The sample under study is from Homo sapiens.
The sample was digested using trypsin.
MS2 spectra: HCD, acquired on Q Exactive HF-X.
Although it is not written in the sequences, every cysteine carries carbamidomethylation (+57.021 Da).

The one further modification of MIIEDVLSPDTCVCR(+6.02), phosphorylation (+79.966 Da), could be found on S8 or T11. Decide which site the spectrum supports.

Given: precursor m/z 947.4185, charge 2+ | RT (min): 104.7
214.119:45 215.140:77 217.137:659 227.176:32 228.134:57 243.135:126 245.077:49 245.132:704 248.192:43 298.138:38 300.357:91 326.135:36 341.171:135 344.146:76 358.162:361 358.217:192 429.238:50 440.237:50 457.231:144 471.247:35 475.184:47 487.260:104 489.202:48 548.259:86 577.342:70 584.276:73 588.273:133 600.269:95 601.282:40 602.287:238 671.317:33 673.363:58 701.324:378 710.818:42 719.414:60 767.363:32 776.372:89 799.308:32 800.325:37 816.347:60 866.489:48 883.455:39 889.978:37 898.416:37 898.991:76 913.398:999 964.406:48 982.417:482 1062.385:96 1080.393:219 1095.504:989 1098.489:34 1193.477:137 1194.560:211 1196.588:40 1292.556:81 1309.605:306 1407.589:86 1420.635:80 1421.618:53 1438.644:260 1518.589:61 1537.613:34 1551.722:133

S8 bears the modification, and the peptide is MIIEDVLS(+79.97)PDTCVCR(+6.02). It is S8, and not T11, that fits y5 at 701.324 and y7 at 913.398.

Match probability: 99%
Fragment assignments: 341.171 y2 | 440.237 y3 | 600.269 y4 | 701.324 y5 | 816.347 y6 | 913.398 y7 | 1080.393 y8 | 1193.477 y9 | 1292.556 y10 | 1407.589 y11 | 245.132 b2 | 358.217 b3 | 487.260 b4 | 602.287 b5 | 982.417 y8-H3PO4 | 1062.385 y8-H2O | 1095.504 y9-H3PO4 | 548.259 y9-H3PO4++ | 1194.560 y10-H3PO4 | 1309.605 y11-H3PO4 | 1438.644 y12-H3PO4 | 1551.722 y13-H3PO4 | 776.372 y13-H3PO4++ | 584.276 b5-H2O | 883.455 b8-H3PO4 | 1196.588 b11-H3PO4 | 217.137 a2 | 215.140 IE-CO internal | 227.176 II internal | 243.135 IE internal | 245.077 ED internal | 326.135 EDV-H2O internal | 344.146 EDV internal | 358.162 IED internal | 457.231 IEDV internal | 471.247 IIED internal